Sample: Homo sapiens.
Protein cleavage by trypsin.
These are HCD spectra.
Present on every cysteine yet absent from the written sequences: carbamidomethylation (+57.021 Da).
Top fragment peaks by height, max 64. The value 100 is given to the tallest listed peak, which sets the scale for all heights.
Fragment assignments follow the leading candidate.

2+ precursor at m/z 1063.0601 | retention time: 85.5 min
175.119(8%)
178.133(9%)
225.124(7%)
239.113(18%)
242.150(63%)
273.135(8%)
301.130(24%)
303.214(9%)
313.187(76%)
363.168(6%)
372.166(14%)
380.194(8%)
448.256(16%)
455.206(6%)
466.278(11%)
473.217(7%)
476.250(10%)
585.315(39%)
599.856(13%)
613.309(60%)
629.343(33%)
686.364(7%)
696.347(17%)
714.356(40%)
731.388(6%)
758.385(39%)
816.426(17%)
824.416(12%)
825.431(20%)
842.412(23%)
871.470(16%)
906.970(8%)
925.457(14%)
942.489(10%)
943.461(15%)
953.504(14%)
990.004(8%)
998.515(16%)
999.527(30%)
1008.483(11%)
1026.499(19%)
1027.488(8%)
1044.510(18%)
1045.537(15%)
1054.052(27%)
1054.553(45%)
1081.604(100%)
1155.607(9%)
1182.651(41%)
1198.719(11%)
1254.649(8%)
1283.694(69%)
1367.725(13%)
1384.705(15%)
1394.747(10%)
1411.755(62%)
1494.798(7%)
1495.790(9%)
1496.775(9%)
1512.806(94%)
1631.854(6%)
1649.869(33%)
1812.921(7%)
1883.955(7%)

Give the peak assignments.
y_2 +RK = 303.214, y_3 +Y = 466.278, y_4 +Y = 629.343, y_5 +E = 758.385, y_6 +I = 871.470, y_8 +PL = 1081.604, y_9 +T = 1182.651, y_10 +T = 1283.694, y_11 +Q = 1411.755, y_12 +T = 1512.806, y_13 +H = 1649.869, y_13²⁺ = 825.431, y_14 +Y = 1812.921, y_14²⁺ = 906.970, y_15 +A = 1883.955, y_15²⁺ = 942.489, b_2 +LQ = 242.150, b_3 +A = 313.187, b_4 +Y = 476.250, b_5 +H = 613.309, b_6 +T = 714.356, b_7 +Q = 842.412, b_8 +T = 943.461, b_9 +T = 1044.510, b_11 +PL = 1254.649, b_12 +I = 1367.725, b_13 +E = 1496.775, b_16²⁺ +YYR = 990.004, y_12-H2O = 1494.798, y_12-NH3 = 1495.790, y_13-H2O = 1631.854, y_13-H2O²⁺ = 816.426, b_2-NH3 = 225.124, b_6-H2O = 696.347, b_8-H2O = 925.457, b_9-H2O = 1026.499, b_9-NH3 = 1027.488, a_4 = 448.256, a_5 = 585.315, a_6 = 686.364, precursor-H2O²⁺ = 1054.052, precursor-NH3²⁺ = 1054.553, int HT = 239.113, int YH-CO = 273.135, int YH = 301.130, int QAY = 363.168, int AYH = 372.166, int AYHT = 473.217

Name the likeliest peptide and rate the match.
* LQAYHTQTTPLIEYYRK	0.99